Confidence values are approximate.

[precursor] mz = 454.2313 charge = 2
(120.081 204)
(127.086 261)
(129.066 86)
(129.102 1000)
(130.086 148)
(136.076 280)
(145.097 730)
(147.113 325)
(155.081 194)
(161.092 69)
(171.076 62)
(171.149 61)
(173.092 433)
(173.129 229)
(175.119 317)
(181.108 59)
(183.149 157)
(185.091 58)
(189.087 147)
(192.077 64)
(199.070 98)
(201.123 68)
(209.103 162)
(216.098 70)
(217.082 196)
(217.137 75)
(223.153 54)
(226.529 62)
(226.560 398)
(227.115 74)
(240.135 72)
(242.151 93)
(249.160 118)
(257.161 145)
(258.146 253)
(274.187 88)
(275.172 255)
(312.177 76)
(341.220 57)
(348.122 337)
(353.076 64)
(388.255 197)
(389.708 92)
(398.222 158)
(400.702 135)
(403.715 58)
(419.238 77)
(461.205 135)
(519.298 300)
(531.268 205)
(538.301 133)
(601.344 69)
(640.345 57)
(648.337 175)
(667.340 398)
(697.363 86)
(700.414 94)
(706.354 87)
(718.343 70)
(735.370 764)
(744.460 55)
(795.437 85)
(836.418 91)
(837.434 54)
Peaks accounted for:
- 129.102: y1-H2O
- 130.086: y1-NH3
- 145.097: a2
- 147.113: y1
- 155.081: b2-H2O
- 173.092: b2
- 257.161: y2-H2O
- 258.146: y2-NH3
- 275.172: y2
- 348.122: int(SEM)
- 388.255: y3
- 461.205: int(SEML)
- 519.298: y4
- 648.337: y5
- 718.343: y6-NH3
- 735.370: y6
- 836.418: y7
Peptide call: ATSEMLQK (0.99)
Precursor mass error: -0.0 ppm
Explained intensity: 49%
Bond coverage: 7 of 7
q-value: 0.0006
Protein match: DUF5110 domain-containing protein (CBS1_06645, A0ABX5QSD9)
Residues: 396-403
Stretches of unproven order: none

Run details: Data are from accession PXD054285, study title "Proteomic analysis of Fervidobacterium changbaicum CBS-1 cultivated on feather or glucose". Organism of origin: Fervidobacterium changbaicum. Recorded for this sample: strain: CBS-1; genome: CP026721. Protease: trypsin. The spectra were recorded on Orbitrap Exploris 480.